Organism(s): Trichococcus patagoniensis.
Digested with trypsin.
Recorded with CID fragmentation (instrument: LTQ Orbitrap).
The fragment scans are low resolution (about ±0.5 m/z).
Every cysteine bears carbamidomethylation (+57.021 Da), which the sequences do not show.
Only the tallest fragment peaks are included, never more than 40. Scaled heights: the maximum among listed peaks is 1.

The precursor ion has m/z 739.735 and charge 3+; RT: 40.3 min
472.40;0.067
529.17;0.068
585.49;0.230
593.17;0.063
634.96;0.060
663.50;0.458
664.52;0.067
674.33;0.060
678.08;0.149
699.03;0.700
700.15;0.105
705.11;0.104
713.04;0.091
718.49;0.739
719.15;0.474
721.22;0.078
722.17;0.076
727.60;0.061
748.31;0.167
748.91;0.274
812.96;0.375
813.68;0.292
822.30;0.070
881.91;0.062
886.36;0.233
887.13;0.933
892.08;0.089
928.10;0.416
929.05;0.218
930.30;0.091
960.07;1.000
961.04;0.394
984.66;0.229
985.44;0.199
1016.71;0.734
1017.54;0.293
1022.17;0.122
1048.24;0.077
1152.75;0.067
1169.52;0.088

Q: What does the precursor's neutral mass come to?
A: The calculation (m/z − 1.00728) × 3 returns 2216.183 Da.

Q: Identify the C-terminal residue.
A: Arginine, i.e. R.

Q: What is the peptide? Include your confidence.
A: {"GKIM(+15.99)FEVAGVPEEVAREALR": 0.99}

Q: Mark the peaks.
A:
472.40,y8^2+
585.49,y10^2+
593.17,b5
634.96,y11^2+
663.50,y12^2+
678.08,y18^3+
699.03,y13^2+
748.91,y14^2+
812.96,y15^2+
886.36,y16^2+
960.07,y17^2+
1016.71,y18^2+
1022.17,b19^2+
1169.52,y10

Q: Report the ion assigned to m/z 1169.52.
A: You are looking at y10 at m/z 1169.52, which corresponds to the last 10 residues (PEEVAREALR), charge 1+.

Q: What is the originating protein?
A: Large ribosomal subunit protein uL16 (rplP, A0A2T5IP78), residues 100 to 119.

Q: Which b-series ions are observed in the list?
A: b5 and b19.